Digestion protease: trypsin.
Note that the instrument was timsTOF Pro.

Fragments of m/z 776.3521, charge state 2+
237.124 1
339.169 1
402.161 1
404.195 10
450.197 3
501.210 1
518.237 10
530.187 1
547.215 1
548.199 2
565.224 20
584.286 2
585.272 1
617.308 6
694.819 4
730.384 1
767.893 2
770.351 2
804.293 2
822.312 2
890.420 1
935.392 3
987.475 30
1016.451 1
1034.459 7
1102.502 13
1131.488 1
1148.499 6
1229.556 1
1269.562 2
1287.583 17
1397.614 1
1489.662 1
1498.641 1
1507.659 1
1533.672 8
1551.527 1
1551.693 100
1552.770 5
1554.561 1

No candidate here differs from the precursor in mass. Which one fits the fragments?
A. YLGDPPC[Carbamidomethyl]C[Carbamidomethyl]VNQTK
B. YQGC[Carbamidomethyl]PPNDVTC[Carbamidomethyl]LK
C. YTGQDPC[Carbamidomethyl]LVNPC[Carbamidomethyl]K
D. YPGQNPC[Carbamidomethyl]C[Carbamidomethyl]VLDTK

Chosen: C (YTGQDPC[Carbamidomethyl]LVNPC[Carbamidomethyl]K).

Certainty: 0.99
What each peak is:
ion	m/z
precursor	1551.693
y8	987.475
b5	565.224
y11	1287.583
y9	1102.502
y3	404.195
y4	518.237
b9	1034.459
y5	617.308
b10	1148.499
y12^2	694.819
b8	935.392
b4	450.197
b7-H2O	804.293
internal PC[Carbamidomethyl]LVN	584.286
y11-H2O	1269.562
b5-NH3	548.199
b7	822.312
b9-H2O	1016.451
a2	237.124
y7	890.420
b5-H2O	547.215
b10-NH3	1131.488
y4-NH3	501.210
y6	730.384
internal TGQD	402.161